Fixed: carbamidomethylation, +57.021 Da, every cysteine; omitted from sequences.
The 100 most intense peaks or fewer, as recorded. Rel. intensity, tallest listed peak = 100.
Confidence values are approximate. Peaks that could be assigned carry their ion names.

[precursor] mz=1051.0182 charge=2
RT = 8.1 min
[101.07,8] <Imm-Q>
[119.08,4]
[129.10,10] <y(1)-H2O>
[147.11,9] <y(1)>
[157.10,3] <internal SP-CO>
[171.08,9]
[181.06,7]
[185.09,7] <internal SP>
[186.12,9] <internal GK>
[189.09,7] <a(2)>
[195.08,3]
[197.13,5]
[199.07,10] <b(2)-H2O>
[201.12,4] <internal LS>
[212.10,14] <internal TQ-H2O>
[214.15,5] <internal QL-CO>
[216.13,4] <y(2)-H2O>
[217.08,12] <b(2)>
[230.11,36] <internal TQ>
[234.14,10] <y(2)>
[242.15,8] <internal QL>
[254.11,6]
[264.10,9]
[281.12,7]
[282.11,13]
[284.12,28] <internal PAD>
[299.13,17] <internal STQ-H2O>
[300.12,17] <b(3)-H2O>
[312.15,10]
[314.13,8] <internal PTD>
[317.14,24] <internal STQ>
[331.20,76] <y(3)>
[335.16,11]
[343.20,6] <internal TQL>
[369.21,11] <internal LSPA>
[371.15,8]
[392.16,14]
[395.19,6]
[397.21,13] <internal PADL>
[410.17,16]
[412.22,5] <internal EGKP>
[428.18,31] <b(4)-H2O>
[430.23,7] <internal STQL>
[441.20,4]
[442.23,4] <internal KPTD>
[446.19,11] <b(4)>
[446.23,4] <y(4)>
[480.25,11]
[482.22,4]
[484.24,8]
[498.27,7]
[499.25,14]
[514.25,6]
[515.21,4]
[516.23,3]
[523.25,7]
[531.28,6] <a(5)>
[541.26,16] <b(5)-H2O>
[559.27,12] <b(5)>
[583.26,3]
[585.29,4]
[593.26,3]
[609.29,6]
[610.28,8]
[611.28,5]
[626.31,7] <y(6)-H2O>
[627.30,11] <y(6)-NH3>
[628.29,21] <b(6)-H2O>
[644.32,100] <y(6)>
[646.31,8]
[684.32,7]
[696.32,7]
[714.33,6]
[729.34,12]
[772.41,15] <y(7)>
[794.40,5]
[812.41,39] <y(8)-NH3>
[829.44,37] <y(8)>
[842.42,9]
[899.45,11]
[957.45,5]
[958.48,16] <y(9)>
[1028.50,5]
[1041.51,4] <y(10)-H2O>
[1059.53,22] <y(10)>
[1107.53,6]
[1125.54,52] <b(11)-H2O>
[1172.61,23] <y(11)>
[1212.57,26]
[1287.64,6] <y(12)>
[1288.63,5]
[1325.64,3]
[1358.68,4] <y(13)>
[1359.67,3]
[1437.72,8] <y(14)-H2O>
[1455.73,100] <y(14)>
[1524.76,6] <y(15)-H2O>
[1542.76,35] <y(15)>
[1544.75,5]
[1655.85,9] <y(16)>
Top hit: ESTQLSPADLTEGKPTDPSK, probability 0.99
Mods: none; Chemical formula: C88H145N23O36; Calculated mass: 2100.0223 Da; Bonds covered: 16 of 19; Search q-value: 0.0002; Measured neutral mass: 2100.022 Da

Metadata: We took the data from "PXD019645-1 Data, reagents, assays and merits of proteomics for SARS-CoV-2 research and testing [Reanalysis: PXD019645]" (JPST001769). The digesting enzyme was trypsin. Spectra from Orbitrap Fusion Lumos.